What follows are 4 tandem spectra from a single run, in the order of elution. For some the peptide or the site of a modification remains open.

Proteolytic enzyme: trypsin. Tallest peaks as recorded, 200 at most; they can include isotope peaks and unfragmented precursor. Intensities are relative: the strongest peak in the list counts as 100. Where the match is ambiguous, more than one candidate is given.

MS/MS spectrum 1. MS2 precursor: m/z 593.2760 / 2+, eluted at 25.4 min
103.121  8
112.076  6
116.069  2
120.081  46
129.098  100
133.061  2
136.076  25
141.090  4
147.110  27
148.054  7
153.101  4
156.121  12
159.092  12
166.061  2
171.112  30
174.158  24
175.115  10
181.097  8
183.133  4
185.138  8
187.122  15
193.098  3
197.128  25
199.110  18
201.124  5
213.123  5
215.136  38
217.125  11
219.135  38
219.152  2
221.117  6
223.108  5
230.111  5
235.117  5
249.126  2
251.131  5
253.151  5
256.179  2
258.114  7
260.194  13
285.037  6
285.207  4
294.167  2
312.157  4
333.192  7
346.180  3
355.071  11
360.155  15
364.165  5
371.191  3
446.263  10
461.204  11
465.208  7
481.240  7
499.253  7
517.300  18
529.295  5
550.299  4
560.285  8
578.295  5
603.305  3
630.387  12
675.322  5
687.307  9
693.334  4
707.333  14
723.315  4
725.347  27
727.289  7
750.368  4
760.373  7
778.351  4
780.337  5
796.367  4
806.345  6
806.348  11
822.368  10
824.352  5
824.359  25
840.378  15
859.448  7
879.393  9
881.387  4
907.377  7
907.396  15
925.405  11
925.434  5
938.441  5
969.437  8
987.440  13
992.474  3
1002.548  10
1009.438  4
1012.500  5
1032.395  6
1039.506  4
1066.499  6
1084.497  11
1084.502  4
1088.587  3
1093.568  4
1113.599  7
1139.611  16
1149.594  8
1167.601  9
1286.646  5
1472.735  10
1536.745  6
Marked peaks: 120.081 [F immonium], 171.112 [a2], 181.097 [b2-H2O], 199.110 [b2], 346.180 [b3], 360.155 [int PFD], 364.165 [int PEH], 461.204 [b4], 465.208 [int PEHT], 481.240 [y4-H2O], 499.253 [y4], 578.295 [int PEHTI], 687.307 [b6], 707.333 [y6-H2O], 723.315 [int PFDPEH], 725.347 [y6], 796.367 [a7], 806.348 [b7-H2O], 822.368 [y7-H2O], 824.359 [b7], 840.378 [y7], 907.396 [b8-H2O], 925.405 [b8], 969.437 [y8-H2O], 987.440 [y8], 1084.497 [y9]
Matches:
1) TPFDPEHTIE (confidence 99%)
Mods: none
Calculated mass: 1184.5350 Da
Mass error: +2.1 ppm
Backbone bonds with an ion: 7 of 9
Peptide ends: one end was not made by the enzyme

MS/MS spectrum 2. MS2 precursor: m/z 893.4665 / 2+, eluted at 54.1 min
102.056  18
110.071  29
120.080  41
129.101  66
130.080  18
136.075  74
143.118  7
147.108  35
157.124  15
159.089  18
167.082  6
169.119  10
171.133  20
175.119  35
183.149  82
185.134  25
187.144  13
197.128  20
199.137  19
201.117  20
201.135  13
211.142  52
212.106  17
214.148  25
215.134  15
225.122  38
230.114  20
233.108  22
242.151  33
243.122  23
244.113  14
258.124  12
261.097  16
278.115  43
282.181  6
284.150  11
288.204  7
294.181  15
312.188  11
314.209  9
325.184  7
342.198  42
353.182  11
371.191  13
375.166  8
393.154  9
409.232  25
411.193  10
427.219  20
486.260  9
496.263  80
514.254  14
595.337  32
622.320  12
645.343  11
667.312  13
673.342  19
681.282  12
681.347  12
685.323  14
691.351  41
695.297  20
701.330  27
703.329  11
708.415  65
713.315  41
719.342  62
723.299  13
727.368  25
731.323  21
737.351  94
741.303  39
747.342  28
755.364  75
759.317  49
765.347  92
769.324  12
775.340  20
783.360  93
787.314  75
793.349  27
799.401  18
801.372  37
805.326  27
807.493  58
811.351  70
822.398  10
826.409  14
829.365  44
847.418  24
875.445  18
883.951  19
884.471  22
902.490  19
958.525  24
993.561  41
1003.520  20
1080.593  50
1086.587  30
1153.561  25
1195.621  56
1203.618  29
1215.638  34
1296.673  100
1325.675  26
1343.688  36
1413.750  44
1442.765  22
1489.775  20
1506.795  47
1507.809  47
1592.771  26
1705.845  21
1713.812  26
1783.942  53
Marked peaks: 110.071 [H immonium], 136.075 [Y immonium], 175.119 [y1], 278.115 [b2], 325.184 [int NPL], 375.166 [b3], 409.232 [y3], 427.219 [int PLTD], 496.263 [y4], 514.254 [int PLTDS], 595.337 [y5], 708.415 [y6], 807.493 [y7], 883.951 [prec-NH3^2+], 993.561 [y8], 1080.593 [y9], 1195.621 [y10], 1296.673 [y11], 1489.775 [y13-NH3], 1506.795 [y13], 1507.809 [y13 M+1], 1592.771 [b14-NH3]
Matches:
1) YNPLTDSWVLVSPHR with an M+2 precursor (confidence 99%)
Mods: none
Calculated mass: 1782.9053 Da
Backbone bonds with an ion: 12 of 14

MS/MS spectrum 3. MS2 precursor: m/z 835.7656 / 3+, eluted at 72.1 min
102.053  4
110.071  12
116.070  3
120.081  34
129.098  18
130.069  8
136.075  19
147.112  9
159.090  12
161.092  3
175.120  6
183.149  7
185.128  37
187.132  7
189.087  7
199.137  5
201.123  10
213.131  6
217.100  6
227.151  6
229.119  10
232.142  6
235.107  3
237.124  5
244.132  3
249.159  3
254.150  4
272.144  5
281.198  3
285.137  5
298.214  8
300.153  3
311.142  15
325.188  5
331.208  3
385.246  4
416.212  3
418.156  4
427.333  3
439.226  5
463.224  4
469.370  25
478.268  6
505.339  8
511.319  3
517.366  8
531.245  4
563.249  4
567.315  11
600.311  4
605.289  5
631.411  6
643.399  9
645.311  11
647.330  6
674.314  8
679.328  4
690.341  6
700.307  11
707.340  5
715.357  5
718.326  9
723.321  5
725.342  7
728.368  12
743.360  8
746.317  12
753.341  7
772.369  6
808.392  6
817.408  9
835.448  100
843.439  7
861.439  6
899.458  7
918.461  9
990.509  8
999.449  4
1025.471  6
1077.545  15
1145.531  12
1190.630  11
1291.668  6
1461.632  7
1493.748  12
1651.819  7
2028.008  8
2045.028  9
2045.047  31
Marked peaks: 110.071 [H immonium], 120.081 [F immonium], 161.092 [a2], 175.120 [y1], 189.087 [b2], 232.142 [y2], 325.188 [int PLN], 331.208 [y3], 439.226 [int PLNN], 478.268 [y4], 843.439 [y7], 990.509 [y8], 1077.545 [y9], 1190.630 [y10], 1291.668 [y11], 1493.748 [y13], 2028.008 [y18-NH3], 2045.047 [y18]
Matches:
1) TSIASPLNNIDSTLSFDHLFVGR with an M+1 precursor (confidence 75%)
2) TSIASPLNN[Deamidated]IDSTLSFDHLFVGR (confidence 15%)

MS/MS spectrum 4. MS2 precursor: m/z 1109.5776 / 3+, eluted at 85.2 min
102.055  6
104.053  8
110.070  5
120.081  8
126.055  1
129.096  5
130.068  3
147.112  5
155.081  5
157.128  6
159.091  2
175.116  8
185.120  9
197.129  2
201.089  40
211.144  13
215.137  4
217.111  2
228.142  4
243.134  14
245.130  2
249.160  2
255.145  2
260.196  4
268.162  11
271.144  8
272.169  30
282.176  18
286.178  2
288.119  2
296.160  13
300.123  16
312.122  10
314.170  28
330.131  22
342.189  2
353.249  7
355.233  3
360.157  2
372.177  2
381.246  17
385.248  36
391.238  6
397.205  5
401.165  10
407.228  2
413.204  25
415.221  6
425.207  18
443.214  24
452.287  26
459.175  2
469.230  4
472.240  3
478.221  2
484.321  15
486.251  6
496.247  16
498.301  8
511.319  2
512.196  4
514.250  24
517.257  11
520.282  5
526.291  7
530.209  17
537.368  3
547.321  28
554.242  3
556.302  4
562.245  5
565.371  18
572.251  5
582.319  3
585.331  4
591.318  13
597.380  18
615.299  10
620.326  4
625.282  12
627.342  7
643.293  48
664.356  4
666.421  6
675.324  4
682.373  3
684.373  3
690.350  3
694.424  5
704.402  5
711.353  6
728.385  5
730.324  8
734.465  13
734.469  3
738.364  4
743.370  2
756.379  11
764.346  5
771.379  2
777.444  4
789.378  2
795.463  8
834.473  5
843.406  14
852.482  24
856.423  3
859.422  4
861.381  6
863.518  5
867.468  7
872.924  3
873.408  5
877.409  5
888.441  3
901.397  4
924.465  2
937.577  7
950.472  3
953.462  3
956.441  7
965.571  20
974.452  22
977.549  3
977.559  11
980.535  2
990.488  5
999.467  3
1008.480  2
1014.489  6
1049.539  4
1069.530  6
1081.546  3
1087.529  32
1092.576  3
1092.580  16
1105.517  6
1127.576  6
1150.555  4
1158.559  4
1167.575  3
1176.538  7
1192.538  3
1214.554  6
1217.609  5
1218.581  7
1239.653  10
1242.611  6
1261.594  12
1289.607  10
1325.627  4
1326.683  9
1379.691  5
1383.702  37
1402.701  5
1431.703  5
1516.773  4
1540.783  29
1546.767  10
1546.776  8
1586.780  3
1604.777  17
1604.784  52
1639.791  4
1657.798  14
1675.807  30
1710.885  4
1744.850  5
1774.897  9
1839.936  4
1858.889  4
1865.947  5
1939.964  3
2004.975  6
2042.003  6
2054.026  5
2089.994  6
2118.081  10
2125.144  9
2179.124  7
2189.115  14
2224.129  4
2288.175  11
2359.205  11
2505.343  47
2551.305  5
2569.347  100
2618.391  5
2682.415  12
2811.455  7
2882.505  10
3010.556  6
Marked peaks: 102.055 [a1], 104.053 [M immonium], 110.070 [H immonium], 147.112 [y1], 201.089 [b2], 260.196 [y2], 286.178 [a3], 288.119 [int TEG], 296.160 [y5^2+], 312.122 [int EAE-H2O], 314.170 [b3], 330.131 [int EAE], 355.233 [int LAVA], 391.238 [y3], 397.205 [int EGIP], 415.221 [a4], 425.207 [b4-H2O], 443.214 [b4], 452.287 [int PLAVA], 496.247 [b5-H2O], 514.250 [b5], 520.282 [y4], 565.371 [int PLAVAI], 591.318 [y5], 615.299 [a6], 625.282 [b6-H2O], 643.293 [b6], 690.350 [y11^2+], 704.402 [y6], 728.385 [a7], 738.364 [b7-H2O], 756.379 [b7], 867.468 [y7], 980.535 [y8], 1127.576 [y9], 1242.611 [y10], 1379.691 [y11], 1540.783 [y13-CH4SO], 1586.780 [y13-H2O], 1604.784 [y13], 1710.885 [y15-CH4SO], 1774.897 [y15], 1839.936 [y16-CH4SO], 2004.975 [y17], 2118.081 [y18], 2189.115 [y19], 2288.175 [y20], 2359.205 [y21], 2505.343 [y23-CH4SO], 2551.305 [y23-H2O], 2569.347 [y23], 2682.415 [y24], 2811.455 [y25], 2882.505 [y26]
Matches:
1) EAIEAEIPLAVAITEGIPQHDM[Oxidation]LYIAEMLK with an M+2 precursor (confidence 99%)
Mods: oxidation on M22
Calculated mass: 3323.7033 Da
Backbone bonds with an ion: 24 of 29